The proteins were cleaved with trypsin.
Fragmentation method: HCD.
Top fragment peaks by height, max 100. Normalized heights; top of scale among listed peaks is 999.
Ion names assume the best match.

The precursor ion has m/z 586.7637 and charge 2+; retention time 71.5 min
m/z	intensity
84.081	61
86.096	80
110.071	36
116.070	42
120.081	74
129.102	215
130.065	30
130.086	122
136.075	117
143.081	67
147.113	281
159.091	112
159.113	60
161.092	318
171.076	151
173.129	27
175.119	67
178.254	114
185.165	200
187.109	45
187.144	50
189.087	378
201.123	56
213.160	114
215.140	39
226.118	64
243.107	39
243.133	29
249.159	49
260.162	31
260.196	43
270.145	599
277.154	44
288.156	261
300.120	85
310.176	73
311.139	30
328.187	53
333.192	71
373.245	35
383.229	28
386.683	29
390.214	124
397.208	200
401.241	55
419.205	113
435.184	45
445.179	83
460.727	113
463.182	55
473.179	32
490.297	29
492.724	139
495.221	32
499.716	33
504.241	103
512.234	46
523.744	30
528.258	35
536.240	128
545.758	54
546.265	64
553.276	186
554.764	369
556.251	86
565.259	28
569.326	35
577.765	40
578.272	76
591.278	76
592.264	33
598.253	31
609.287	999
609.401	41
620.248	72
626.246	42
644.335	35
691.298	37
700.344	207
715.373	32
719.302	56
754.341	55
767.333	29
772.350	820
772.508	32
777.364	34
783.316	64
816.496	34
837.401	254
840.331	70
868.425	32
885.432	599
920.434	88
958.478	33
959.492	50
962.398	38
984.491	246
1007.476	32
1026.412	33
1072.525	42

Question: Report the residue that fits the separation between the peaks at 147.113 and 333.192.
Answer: The interval measures 186.079 and matches tryptophan (W), residue mass 186.079.

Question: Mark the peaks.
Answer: 147.113: y1 +K, 333.192: y2 +W, 390.214: y3 +G, 553.276: y4 +Y, 700.344: y5 +F, 837.401: y6 +H, 419.205: y6++, 492.724: y7++ +M(ox), 536.240: y8++ +S, 189.087: b2 +TS, 473.179: b4 +M(ox)H, 620.248: b5 +F, 783.316: b6 +Y, 840.331: b7 +G, 1026.412: b8 +W, 129.102: y1-H2O, 130.086: y1-NH3, 920.434: y7-CH4SO, 460.727: y7-CH4SO++, 1007.476: y8-CH4SO, 504.241: y8-CH4SO++, 171.076: b2-H2O, 556.251: b5-CH4SO, 161.092: a2, 554.764: precursor-CH4SO++, 84.081: Imm-K-NH3, 110.071: Imm-H, 120.081: Imm-F, 136.075: Imm-Y, 159.091: Imm-W

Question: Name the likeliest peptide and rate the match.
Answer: TSM(ox)HFYGWK
Certainty: almost certain
Other possibilities: none

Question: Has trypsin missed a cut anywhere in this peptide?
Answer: None.